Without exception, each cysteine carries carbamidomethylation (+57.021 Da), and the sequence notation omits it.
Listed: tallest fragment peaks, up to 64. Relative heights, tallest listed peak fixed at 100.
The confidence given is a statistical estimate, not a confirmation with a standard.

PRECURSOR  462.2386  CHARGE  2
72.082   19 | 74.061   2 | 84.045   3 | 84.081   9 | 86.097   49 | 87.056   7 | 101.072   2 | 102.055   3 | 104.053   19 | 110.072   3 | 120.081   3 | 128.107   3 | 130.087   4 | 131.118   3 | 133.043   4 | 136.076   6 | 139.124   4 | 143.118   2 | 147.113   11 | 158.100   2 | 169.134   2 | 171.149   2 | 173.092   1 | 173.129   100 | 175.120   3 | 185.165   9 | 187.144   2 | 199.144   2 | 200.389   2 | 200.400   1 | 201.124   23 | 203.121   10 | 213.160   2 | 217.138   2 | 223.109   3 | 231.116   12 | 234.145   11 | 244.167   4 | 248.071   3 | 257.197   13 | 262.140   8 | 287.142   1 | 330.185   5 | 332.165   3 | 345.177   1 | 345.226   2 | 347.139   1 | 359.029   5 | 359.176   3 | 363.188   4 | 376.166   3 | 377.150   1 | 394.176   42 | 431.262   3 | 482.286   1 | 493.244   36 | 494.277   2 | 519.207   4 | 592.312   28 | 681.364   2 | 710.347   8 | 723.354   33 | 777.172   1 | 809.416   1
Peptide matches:
* SLMVVCSK	0.99
Calculated monoisotopic mass: 922.4616 Da
Error: +1.1 ppm
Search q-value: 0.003
Order not fixed by the main ion series: S1-L2
What each peak is: 72.082 imm V; 84.081 imm K-NH3; 86.097 imm L/I; 104.053 imm M; 130.087 y1-NH3; 133.043 imm C(cam); 147.113 y1; 171.149 int VV-CO; 173.129 a2; 199.144 int VV; 201.124 b2; 203.121 int MV-CO; 231.116 int MV; 234.145 y2; 248.071 int CS; 330.185 int MVV; 332.165 b3; 347.139 int VCS; 359.176 int VVC; 376.166 y3-H2O; 377.150 y3-NH3; 394.176 y3; 493.244 y4; 592.312 y5; 723.354 y6

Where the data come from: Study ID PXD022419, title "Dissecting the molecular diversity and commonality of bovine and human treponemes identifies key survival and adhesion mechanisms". Sample conditions: organism: Treponema phagedenis; material: cell pellet. Proteolysis: trypsin. The measurements were made on Q Exactive.